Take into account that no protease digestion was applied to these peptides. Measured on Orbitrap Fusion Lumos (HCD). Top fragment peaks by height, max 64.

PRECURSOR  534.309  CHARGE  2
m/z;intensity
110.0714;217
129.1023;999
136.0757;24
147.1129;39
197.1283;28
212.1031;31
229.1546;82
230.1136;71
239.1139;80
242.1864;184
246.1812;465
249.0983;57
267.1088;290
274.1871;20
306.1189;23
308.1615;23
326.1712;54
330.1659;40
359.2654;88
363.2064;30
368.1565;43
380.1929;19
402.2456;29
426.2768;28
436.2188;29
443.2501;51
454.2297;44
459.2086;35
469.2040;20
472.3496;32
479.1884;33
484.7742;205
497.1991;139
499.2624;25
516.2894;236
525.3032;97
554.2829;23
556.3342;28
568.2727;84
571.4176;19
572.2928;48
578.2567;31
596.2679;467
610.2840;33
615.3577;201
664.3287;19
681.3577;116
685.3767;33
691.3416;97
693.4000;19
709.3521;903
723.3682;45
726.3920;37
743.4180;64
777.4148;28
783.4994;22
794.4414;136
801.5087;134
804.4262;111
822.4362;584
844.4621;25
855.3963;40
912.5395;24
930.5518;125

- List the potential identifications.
    HETEVLLKV | 99%

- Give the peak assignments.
  imm. H (110.0714), y2-NH3 (229.1546), a2 (239.1139), int(LK) (242.1864), y2 (246.1812), b2 (267.1088), int(TEV) (330.1659), y3 (359.2654), b3 (368.1565), int(TEVL) (443.2501), int(ETEV) (459.2086), a4 (469.2040), y4 (472.3496), b4-H2O (479.1884), b4 (497.1991), parent-H2O²⁺ (525.3032), a5 (568.2727), y5 (571.4176), b5-H2O (578.2567), b5 (596.2679), a6 (681.3577), b6-H2O (691.3416), b6 (709.3521), y7-H2O (783.4994), a7 (794.4414), y7 (801.5087), b7-H2O (804.4262), b7 (822.4362), y8-H2O (912.5395), y8 (930.5518)